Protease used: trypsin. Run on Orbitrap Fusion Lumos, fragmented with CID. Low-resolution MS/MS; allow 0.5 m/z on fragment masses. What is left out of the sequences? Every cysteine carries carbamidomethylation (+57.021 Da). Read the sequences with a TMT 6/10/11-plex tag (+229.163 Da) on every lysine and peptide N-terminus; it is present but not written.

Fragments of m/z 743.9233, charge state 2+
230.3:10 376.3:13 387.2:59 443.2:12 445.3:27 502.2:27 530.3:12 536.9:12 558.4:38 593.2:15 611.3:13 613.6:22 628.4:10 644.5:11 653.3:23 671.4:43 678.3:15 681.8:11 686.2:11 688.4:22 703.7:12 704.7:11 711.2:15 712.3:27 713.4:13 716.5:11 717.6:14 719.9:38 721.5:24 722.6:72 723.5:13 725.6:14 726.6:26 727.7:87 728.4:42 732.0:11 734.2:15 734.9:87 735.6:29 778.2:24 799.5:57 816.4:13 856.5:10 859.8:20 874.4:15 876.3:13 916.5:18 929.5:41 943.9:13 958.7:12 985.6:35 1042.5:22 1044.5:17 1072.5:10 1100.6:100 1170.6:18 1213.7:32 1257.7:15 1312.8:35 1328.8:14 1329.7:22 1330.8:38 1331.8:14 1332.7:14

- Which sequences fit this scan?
  SQILQGEDIVR - 0.99

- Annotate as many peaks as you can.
  387.2 y3, 445.3 b2, 502.2 y4, 530.3 a3, 558.4 b3, 653.3 b4-H2O, 671.4 b4, 688.4 y6, 734.9 precursor-H2O++, 799.5 b5, 816.4 y7, 856.5 b6, 929.5 y8, 985.6 b7, 1042.5 y9, 1100.6 b8, 1170.6 y10, 1213.7 b9, 1312.8 b10

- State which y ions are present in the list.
  y3, y4, y6, y7, y8, y9 and y10.

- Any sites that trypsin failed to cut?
  Missed cleavages: none.

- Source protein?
  Apoptosis inhibitor 5 (Api5, B1WC49), residues 138 to 148.